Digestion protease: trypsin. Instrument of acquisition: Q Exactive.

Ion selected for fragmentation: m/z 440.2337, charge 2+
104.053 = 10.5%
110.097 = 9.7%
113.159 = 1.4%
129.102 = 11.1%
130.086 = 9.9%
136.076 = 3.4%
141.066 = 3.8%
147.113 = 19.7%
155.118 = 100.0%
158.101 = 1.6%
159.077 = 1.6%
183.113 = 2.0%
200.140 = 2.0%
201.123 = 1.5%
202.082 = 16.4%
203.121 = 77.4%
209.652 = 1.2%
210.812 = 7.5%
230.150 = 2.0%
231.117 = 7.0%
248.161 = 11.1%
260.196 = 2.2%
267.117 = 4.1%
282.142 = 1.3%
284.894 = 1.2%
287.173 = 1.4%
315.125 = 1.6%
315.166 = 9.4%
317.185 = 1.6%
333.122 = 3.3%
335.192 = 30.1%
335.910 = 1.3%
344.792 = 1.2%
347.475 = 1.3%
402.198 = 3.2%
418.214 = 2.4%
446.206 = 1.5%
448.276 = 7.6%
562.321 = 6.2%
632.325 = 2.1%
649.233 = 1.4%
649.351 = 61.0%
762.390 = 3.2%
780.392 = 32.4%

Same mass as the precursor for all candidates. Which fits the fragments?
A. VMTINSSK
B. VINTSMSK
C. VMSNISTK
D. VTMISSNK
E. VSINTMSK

C. In terms of matched b and y ions, the counts are 4 for A, 2 for B, 8 for C, 3 for D and 2 for E.

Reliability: 99%
Peak identities: 147.113 is y1 | 248.161 is y2 | 335.192 is y3 | 448.276 is y4 | 562.321 is y5 | 649.351 is y6 | 780.392 is y7 | 231.117 is b2 | 129.102 is y1-H2O | 130.086 is y1-NH3 | 230.150 is y2-H2O | 317.185 is y3-H2O | 632.325 is y6-NH3 | 203.121 is a2 | 183.113 is IS-H2O internal | 201.123 is IS internal | 202.082 is SN internal | 315.166 is SNI internal | 333.122 is MSN internal | 402.198 is SNIS internal | 446.206 is MSNI internal | 104.053 is imm. M